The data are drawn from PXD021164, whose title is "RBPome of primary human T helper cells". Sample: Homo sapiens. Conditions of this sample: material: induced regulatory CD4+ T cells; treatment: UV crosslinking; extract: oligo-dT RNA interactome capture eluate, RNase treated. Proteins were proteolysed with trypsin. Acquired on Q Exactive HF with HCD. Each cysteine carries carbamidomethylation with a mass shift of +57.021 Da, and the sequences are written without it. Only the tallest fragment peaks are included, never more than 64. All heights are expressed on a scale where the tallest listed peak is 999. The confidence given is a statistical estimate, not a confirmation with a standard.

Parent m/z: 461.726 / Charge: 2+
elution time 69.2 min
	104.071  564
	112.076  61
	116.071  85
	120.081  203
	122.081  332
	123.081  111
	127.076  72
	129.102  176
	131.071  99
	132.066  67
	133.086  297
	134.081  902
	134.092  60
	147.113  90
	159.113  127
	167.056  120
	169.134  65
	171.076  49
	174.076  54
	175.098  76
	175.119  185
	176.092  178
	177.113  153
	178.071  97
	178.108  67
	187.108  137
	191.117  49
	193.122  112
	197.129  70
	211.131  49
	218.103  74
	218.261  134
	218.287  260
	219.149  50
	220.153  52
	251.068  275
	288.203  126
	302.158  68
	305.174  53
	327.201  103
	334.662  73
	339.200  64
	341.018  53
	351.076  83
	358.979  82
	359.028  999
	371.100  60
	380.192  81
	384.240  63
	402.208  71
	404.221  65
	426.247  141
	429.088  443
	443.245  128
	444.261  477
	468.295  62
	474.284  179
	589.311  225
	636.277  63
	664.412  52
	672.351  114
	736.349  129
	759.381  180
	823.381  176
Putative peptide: VSM[+15.9949]DWLR [0.90]
Mods: oxidation on M3
Chemical formula: C40H63N11O12S
Monoisotopic mass: 921.4378 Da
Intensity explained: 16%
Protein: Nonsense-mediated mRNA decay factor SMG7 (SMG7, Q92540)
Protein positions: 366-372
Organism: Homo sapiens
Order not shown by the fragments: none
Explained peaks:
	104.071  564 <n/a>
	112.076  61 <n/a>
	116.071  85 <n/a>
	120.081  203 <n/a>
	122.081  332 <n/a>
	123.081  111 <n/a>
	127.076  72 <n/a>
	129.102  176 <n/a>
	131.071  99 <n/a>
	132.066  67 <n/a>
	133.086  297 <n/a>
	134.081  902 <n/a>
	134.092  60 <n/a>
	147.113  90 <n/a>
	159.113  127 <a2>
	167.056  120 <n/a>
	169.134  65 <n/a>
	171.076  49 <n/a>
	174.076  54 <n/a>
	175.098  76 <n/a>
	175.119  185 <y1>
	176.092  178 <n/a>
	177.113  153 <n/a>
	178.071  97 <n/a>
	178.108  67 <n/a>
	187.108  137 <b2>
	191.117  49 <n/a>
	193.122  112 <n/a>
	197.129  70 <n/a>
	211.131  49 <n/a>
	218.103  74 <n/a>
	218.261  134 <n/a>
	218.287  260 <n/a>
	219.149  50 <n/a>
	220.153  52 <n/a>
	251.068  275 <n/a>
	288.203  126 <y2>
	302.158  68 <n/a>
	305.174  53 <n/a>
	327.201  103 <n/a>
	334.662  73 <n/a>
	339.200  64 <n/a>
	341.018  53 <n/a>
	351.076  83 <n/a>
	358.979  82 <n/a>
	359.028  999 <n/a>
	371.100  60 <n/a>
	380.192  81 <n/a>
	384.240  63 <n/a>
	402.208  71 <n/a>
	404.221  65 <n/a>
	426.247  141 <n/a>
	429.088  443 <n/a>
	443.245  128 <n/a>
	444.261  477 <n/a>
	468.295  62 <n/a>
	474.284  179 <y3>
	589.311  225 <y4>
	636.277  63 <n/a>
	664.412  52 <n/a>
	672.351  114 <y5-CH4SO>
	736.349  129 <y5>
	759.381  180 <y6-CH4SO>
	823.381  176 <y6>